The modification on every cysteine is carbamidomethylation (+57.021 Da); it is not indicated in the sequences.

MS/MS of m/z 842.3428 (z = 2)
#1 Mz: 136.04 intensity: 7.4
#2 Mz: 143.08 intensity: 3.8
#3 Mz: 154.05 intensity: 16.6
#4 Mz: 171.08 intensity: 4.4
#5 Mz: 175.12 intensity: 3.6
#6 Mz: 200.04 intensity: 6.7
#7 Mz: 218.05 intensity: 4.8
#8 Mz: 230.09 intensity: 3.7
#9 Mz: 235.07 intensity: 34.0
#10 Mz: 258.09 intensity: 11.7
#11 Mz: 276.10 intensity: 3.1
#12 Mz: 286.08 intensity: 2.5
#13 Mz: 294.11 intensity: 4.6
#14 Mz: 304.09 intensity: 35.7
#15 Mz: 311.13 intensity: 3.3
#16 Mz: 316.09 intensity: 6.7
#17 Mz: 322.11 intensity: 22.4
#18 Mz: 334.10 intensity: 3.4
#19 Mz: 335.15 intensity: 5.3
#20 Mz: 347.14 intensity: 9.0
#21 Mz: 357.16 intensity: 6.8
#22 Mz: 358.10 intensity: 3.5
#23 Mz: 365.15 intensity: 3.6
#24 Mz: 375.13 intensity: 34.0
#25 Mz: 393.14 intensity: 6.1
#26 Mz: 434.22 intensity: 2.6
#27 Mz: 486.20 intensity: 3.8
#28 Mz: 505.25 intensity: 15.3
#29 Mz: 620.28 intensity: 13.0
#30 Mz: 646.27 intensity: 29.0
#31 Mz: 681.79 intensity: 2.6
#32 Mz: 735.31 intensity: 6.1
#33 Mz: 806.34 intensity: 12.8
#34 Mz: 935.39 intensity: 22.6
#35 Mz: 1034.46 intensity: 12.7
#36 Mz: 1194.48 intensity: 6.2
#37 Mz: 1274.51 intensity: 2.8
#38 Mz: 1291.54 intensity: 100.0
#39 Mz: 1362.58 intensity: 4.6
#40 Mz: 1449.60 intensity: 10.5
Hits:
- SM(ox)SAPCVEADDAVCR: firm, 99%
Mods: oxidation on M2 | Molecular formula: C64H106N20O27S3 | Mass error: +0.7 ppm | Share of listed intensity explained: 86% | Taxon: Homo sapiens | Neutral mass: 1682.671 Da | Residues the ladder does not order: S1-M2
Peaks accounted for:
b2-CH4SO 171.08
y1 175.12
internal PC-CO 230.09
b2 235.07
internal PC 258.09
a3 294.11
b3-H2O 304.09
b3 322.11
y2 335.15
internal PCV 357.16
a4 365.15
b4-H2O 375.13
b4 393.14
y3 434.22
internal PCVE 486.20
y4 505.25
y5 620.28
y11(2+) 646.27
y12(2+) 681.79
y6 735.31
y7 806.34
y8 935.39
y9 1034.46
y10 1194.48
y11-NH3 1274.51
y11 1291.54
y12 1362.58
y13 1449.60

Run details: The material is from Homo sapiens. Sample conditions: material: urine; clinical group: healthy; extract: protein fraction (ultrafiltration retentate, digested); fraction: fraction 3-5; method: LC-MS/MS, Q Exactive. The peptide ions were fragmented by HCD.